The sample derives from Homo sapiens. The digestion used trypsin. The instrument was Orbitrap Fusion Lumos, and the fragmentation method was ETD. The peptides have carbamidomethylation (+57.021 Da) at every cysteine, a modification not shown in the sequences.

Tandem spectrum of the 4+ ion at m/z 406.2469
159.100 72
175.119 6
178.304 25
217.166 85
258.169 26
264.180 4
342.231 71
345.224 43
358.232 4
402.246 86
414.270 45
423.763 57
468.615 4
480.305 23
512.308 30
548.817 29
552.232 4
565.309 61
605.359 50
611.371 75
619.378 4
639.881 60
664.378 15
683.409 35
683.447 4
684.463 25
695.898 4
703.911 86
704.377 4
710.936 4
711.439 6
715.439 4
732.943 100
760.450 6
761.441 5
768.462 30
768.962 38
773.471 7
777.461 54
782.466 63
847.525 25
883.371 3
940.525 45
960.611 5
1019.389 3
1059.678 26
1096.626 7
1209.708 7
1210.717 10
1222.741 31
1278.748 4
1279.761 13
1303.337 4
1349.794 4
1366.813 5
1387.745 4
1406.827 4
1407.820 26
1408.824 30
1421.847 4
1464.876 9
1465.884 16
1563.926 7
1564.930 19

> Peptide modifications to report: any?
None.

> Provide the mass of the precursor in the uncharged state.
It is 1620.958 Da, since (m/z − 1.00728) × 4 gives that value.

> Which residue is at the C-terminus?
That is arginine (R).

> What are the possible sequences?
AKQGYVIYRIRVR
Confidence: 99%
Alternatives: none found

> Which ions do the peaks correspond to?
- z1+, 159.100
- y1+, 175.119
- c2+, 217.166
- z2+, 258.169
- z4++, 264.180
- z5++, 342.231
- c3+, 345.224
- c4+, 402.246
- z3+, 414.270
- z6++, 423.763
- z7++, 480.305
- z12+++, 512.308
- c9++, 548.817
- c5+, 565.309
- c10++, 605.359
- z9++, 611.371
- z10++, 639.881
- c6+, 664.378
- c11++, 683.409
- z5+H+, 684.463
- z11++, 703.911
- c12++, 732.943
- c7+, 777.461
- z6+H+, 847.525
- c8+, 940.525
- z7+H+, 960.611
- z8+H+, 1059.678
- c9+, 1096.626
- c10+, 1209.708
- c10+ isotope, 1210.717
- z9+H+, 1222.741
- z10+, 1278.748
- z10+H+, 1279.761
- z11+H+, 1407.820
- z11+H+ isotope, 1408.824
- c12+, 1464.876